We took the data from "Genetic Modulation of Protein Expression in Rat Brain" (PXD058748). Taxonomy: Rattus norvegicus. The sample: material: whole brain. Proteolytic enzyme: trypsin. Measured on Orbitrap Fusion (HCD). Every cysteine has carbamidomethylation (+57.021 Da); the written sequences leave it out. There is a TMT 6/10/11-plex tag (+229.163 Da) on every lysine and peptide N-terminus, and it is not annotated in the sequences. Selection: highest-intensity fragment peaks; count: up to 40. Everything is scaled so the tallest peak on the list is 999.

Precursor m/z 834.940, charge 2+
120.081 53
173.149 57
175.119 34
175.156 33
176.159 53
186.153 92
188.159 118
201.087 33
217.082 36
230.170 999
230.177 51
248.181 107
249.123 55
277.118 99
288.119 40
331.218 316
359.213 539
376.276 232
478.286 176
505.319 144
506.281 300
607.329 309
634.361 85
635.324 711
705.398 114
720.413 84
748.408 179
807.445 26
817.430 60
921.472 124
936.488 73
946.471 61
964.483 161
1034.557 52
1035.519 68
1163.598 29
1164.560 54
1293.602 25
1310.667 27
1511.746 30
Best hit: EFEISEAEEK
How sure: 99%
Close rivals: n/a
Molecular formula: C68[13C]8H119N13[15N]2O26; Theoretical neutral mass: 1667.8660 Da; Share of listed intensity explained: 90%; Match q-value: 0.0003; Protein: Syndecan-2 (Sdc2, P34900); Observed mass: 1667.865 Da
Ions assigned: 120.081 = imm(F); 201.087 = internal-EA; 217.082 = internal-SE; 230.170 = intact tag; 249.123 = internal-FE-CO; 277.118 = internal-FE; 288.119 = internal-SEA; 331.218 = a1; 359.213 = b1; 376.276 = y1; 478.286 = a2; 505.319 = y2; 506.281 = b2; 607.329 = a3; 634.361 = y3; 635.324 = b3; 705.398 = y4; 720.413 = a4; 748.408 = b4; 817.430 = b5-H2O; 921.472 = y6; 936.488 = a6; 946.471 = b6-H2O; 964.483 = b6; 1034.557 = y7; 1035.519 = b7; 1163.598 = y8; 1164.560 = b8; 1293.602 = b9; 1310.667 = y9